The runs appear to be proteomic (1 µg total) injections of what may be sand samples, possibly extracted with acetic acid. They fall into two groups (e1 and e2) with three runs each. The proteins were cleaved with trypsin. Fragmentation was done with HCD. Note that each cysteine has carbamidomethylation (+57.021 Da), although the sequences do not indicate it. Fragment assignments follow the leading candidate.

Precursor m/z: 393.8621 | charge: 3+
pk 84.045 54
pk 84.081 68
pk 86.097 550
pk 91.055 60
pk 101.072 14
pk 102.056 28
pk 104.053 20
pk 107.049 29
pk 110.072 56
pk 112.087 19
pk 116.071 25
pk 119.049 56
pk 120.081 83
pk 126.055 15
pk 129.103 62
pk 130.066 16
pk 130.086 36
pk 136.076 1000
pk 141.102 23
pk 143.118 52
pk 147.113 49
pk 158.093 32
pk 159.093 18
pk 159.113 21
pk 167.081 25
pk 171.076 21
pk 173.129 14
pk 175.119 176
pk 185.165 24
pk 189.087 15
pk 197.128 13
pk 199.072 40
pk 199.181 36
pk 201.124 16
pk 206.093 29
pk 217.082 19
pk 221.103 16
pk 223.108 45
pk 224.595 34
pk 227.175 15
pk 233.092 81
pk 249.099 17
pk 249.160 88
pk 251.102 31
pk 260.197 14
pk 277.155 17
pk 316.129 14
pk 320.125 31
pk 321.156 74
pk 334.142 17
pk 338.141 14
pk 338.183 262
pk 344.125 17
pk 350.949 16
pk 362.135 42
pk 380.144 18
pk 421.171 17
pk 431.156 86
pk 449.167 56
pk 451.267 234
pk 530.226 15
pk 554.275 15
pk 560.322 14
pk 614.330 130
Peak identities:
mz,ion
136.076,Y immonium
86.097,L/I immonium
338.183,y2
451.267,y3
175.119,y1
614.330,y4
249.160,internal YI-CO
233.092,internal SY-H2O
321.156,y2-NH3
449.167,b4-H2O
84.045,E-H2O immonium
223.108,internal SY-CO
362.135,b3-H2O
199.072,b2-H2O
158.093,y1-NH3
251.102,internal SY
102.056,a1
217.082,b2
112.087,R-NH3 immonium
380.144,b3
277.155,internal YI
189.087,a2
Peptide matches:
#1 ESYSVYIYR (99%)
Modifications: none
Calculated mass: 1178.5608 Da
Precursor error: +3.1 ppm
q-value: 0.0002
Measured neutral mass: 1178.564 Da
Residues whose order the peaks leave open: E1-S2, S4-V5